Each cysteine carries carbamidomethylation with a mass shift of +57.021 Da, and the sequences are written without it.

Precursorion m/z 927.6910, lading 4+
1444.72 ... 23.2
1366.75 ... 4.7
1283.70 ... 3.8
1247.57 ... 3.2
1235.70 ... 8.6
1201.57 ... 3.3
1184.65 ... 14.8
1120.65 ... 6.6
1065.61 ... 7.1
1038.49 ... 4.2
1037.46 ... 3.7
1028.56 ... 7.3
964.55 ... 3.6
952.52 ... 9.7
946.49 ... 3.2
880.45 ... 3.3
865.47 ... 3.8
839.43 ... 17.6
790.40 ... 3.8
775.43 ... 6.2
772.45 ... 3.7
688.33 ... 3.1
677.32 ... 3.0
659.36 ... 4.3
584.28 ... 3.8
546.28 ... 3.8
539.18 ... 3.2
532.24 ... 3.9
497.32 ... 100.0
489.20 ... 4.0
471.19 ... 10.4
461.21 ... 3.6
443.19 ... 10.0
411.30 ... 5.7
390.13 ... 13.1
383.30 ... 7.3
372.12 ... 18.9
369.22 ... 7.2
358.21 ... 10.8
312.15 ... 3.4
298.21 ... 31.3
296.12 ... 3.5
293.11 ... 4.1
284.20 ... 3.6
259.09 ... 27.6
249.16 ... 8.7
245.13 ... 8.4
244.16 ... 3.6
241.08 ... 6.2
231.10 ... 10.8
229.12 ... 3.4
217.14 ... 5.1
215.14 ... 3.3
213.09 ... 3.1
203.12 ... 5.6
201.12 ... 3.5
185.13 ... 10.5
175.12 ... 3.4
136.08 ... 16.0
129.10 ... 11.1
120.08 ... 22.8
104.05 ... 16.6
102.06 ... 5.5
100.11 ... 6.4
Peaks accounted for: 102.06: a1+, 104.05: immonium M, 120.08: immonium F, 129.10: y1-H2O+, 136.08: immonium Y, 201.12: internal LD-CO, 213.09: internal DP, 215.14: internal LT, 229.12: internal LD, 231.10: a2+, 241.08: b2-H2O+, 249.16: y4++, 259.09: b2+, 293.11: internal EY, 372.12: b3-H2O+, 390.13: b3+, 461.21: a4+, 471.19: b4-H2O+, 489.20: b4+, 497.32: y4+, 539.18: internal YEMD, 584.28: b5-H2O+, 964.55: y9-CH4SO+, 1028.56: y9+, 1184.65: y11+, 1247.57: b11-H2O+, 1283.70: y12+
Putative peptide: EEMVLDDSAKFMEYEMDLTFVGVVGM(ox)LDPPRK
Probability: 60%
Close rivals: something else (40%)
Precursor neutral mass: 3706.735 Da
Apparently also in the isolation window: MLLMMGLLLPLTYAM(ox)K (2+, m/z 928.00): 245.13: b2+, 358.21: b3+, 677.32: b6+, 790.40: b7+, 839.43: y7+, 952.52: y8+, 1065.61: y9+, 1235.70: y11+, 1366.75: y12+

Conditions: The sample was taken from Mus musculus. Experimental condition: genotype: wild type; material: skeletal muscle; extract: integral membrane fraction (carbonate-extracted); time: adult. The enzyme used for digestion was trypsin.